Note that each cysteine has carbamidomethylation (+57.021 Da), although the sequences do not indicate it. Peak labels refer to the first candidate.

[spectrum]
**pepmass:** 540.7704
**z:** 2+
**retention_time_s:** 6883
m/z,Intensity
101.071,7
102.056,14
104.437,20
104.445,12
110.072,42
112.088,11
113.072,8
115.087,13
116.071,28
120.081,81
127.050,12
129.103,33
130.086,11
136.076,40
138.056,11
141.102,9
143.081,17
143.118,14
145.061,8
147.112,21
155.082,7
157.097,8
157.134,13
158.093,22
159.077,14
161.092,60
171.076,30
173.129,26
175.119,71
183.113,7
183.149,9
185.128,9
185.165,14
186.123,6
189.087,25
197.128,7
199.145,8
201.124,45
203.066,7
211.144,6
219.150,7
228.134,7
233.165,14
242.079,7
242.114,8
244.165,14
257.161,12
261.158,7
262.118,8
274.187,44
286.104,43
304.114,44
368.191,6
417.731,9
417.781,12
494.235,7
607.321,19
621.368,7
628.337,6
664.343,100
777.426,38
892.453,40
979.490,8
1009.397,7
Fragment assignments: 175.119 [y1], 274.187 [y2], 607.321 [y5], 664.343 [y6], 777.426 [y7], 892.453 [y8], 979.490 [y9], 189.087 [b2], 304.114 [b3], 158.093 [y1-NH3], 257.161 [y2-NH3], 171.076 [b2-H2O], 286.104 [b3-H2O], 161.092 [a2], 203.066 [internal SD], 228.134 [internal LGG], 262.118 [internal GGF], 102.056 [Imm-E], 112.088 [Imm-R-NH3], 120.081 [Imm-F]
Leading candidate: TSDLGGFEVR (prob. 0.99)
PTMs: none
Explained intensity: 53%
Cleavages seen: 7 of 9
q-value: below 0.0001
Protein's organism: Bordetella bronchiseptica

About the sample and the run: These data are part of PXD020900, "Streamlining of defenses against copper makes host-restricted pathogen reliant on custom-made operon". Biological source: Bordetella bronchiseptica. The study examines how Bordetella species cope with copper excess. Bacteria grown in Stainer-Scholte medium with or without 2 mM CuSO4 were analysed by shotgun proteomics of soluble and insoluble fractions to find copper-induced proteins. Sample conditions: material: cells; medium: Stainer-Scholte medium. Proteolytic enzyme: trypsin. Acquired on Q Exactive.